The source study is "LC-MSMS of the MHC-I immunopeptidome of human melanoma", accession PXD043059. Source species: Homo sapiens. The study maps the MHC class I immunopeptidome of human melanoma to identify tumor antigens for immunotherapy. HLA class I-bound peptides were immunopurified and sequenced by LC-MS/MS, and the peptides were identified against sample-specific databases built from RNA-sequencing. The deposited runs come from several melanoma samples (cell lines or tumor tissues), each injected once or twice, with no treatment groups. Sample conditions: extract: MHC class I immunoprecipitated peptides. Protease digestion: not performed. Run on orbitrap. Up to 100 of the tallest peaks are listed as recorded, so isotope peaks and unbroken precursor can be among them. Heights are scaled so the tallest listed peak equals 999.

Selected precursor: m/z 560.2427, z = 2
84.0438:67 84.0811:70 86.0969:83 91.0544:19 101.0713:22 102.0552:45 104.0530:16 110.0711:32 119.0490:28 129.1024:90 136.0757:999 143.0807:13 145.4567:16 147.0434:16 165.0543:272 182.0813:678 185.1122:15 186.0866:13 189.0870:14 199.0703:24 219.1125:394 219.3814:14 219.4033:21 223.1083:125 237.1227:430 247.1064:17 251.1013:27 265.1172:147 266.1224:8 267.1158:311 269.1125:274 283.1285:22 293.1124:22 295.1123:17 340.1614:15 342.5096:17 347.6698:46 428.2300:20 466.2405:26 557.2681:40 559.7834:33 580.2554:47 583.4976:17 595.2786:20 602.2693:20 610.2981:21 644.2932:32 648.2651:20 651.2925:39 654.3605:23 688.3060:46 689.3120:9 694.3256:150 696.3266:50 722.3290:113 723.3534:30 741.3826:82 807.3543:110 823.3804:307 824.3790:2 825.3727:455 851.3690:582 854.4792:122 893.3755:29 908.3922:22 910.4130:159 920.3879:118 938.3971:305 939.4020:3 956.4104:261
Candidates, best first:
#1 YMERAAESY	almost certain
PTMs: none; Error: +0.5 ppm; Protein match: General transcription factor 3C polypeptide 3 (GTF3C3, Q9Y5Q9); Position in protein: 471-479; Protein's organism: Homo sapiens; Measured neutral mass: 1118.471 Da; Stretches of unproven order: none
Matched peaks: 84.04 -> Imm-E-H2O | 102.06 -> Imm-E | 104.05 -> Imm-M | 136.08 -> Imm-Y | 143.08 -> AA internal | 182.08 -> y1 | 251.10 -> y2-H2O | 267.12 -> a2 | 269.11 -> y2 | 295.11 -> b2 | 340.16 -> y6-NH3++ | 580.26 -> b4 | 651.29 -> b5 | 696.33 -> y6 | 722.33 -> b6 | 807.35 -> y7-H2O | 823.38 -> a7 | 824.38 -> a7 isotope | 825.37 -> y7 | 851.37 -> b7 | 910.41 -> a8 | 920.39 -> b8-H2O | 938.40 -> b8 | 939.40 -> b8 isotope | 956.41 -> y8